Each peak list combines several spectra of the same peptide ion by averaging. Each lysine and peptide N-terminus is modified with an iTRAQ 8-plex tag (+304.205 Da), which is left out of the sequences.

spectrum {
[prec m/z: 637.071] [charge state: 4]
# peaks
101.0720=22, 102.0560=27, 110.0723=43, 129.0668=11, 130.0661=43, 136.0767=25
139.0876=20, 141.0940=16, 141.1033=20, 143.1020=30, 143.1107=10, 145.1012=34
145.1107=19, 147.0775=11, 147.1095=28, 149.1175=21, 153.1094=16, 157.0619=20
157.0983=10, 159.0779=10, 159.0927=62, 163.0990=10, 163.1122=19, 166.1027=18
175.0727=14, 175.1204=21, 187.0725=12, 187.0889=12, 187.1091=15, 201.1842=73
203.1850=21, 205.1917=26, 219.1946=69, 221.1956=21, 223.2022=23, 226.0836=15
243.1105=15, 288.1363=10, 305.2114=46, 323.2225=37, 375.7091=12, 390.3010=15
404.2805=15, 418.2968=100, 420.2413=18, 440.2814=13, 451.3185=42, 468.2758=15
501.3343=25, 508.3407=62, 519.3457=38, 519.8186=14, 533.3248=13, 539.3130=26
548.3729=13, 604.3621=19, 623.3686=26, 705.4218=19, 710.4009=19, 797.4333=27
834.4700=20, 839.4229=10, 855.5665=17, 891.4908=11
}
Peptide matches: {"ITWEGSQNQDADVSSDGK": 0.99}
Elemental formula: C93[13C]14H169N29[15N]2O40; Source protein: Tol-Pal system protein TolB (tolB, P0A855); Position in protein: 327-344; Order not fixed by the main ion series: S6-V13
Identified fragments:
ion	m/z
immonium Q	101.07
immonium E	102.06
immonium W	159.09
cleaved tag	305.21
a1	390.30
b1	418.30
y1	451.32
b2-H2O	501.33
y2	508.34
b2	519.35
y3	623.37
b3	705.42
y4	710.40
y5	797.43
b4	834.47
b5	891.49

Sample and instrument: The sample under study is from Escherichia coli. Fragmented using HCD.